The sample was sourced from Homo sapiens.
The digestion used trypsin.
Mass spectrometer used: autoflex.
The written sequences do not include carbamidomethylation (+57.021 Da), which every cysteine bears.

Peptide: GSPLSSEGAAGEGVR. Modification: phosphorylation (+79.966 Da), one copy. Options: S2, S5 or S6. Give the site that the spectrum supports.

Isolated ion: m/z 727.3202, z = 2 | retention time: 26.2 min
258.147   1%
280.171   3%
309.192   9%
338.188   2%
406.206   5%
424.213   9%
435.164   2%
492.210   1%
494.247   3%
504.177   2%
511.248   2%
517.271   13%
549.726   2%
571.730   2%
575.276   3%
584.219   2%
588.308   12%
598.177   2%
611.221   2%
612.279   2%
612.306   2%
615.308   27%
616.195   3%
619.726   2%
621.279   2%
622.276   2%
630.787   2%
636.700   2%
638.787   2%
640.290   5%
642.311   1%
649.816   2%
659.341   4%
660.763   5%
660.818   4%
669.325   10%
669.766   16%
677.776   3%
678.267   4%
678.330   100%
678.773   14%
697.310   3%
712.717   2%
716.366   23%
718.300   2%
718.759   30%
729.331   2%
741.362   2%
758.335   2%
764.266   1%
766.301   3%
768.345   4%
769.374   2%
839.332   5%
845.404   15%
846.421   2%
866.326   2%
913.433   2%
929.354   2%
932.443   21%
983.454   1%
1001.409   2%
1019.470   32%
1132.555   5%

The peptide is GS(+79.97)PLSSEGAAGEGVR; the site is S2. Compatible with y13 2+ at 615.308, y11 at 1019.470 and y12 at 1132.555: S2. Not compatible: S5. The evidence from y13 2+ at 615.308, y10 at 932.443 and y11 at 1019.470 fits S2 and not S6.

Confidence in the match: 0.99
Fragment ions:
| m/z | ion |
|---|---|
| 424.213 | b5-H3PO4 |
| 435.164 | b4 |
| 511.248 | b6-H3PO4 |
| 517.271 | y5 |
| 588.308 | y6 |
| 615.308 | y13 2+ |
| 640.290 | b7-H3PO4 |
| 649.816 | y14-H3PO4 2+ |
| 659.341 | y7 |
| 678.330 | precursor-H3PO4 2+ |
| 697.310 | b8-H3PO4 |
| 716.366 | y8 |
| 768.345 | b9-H3PO4 |
| 845.404 | y9 |
| 866.326 | b9 |
| 932.443 | y10 |
| 1019.470 | y11 |
| 1132.555 | y12 |